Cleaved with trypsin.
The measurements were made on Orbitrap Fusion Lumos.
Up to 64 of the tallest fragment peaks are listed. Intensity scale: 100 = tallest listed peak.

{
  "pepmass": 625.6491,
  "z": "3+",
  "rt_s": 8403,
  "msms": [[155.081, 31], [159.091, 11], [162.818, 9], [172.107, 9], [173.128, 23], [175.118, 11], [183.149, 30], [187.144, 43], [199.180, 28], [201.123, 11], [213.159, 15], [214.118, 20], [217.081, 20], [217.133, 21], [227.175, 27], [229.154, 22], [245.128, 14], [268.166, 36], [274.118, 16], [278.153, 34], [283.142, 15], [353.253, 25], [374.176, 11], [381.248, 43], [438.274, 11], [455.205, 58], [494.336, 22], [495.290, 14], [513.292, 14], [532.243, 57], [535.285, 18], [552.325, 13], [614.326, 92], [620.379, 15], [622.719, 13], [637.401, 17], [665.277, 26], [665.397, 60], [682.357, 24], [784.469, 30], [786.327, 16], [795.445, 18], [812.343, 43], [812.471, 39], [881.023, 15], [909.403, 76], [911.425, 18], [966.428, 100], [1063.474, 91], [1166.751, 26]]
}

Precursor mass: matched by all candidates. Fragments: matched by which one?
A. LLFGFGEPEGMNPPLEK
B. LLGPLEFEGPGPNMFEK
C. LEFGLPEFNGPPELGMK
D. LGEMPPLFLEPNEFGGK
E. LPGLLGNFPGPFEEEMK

E - LPGLLGNFPGPFEEEMK.

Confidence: 99%
Peak annotations: y2 +MK = 278.153 | y5 +EEE = 665.277 | y6 +F = 812.343 | y7 +P = 909.403 | y7^2 = 455.205 | y8 +G = 966.428 | y9 +P = 1063.474 | y9^2 = 532.243 | b3 +LPG = 268.166 | b4 +L = 381.248 | b5 +L = 494.336 | b7 +GN = 665.397 | b8 +F = 812.471 | b8-NH3 = 795.445 | a2 = 183.149 | a4 = 353.253 | a7 = 637.401 | a8 = 784.469 | int. PG = 155.081 | int. LL-CO = 199.180 | int. FP-CO = 217.133 | int. LL = 227.175 | int. FP = 245.128 | int. PGLLG = 438.274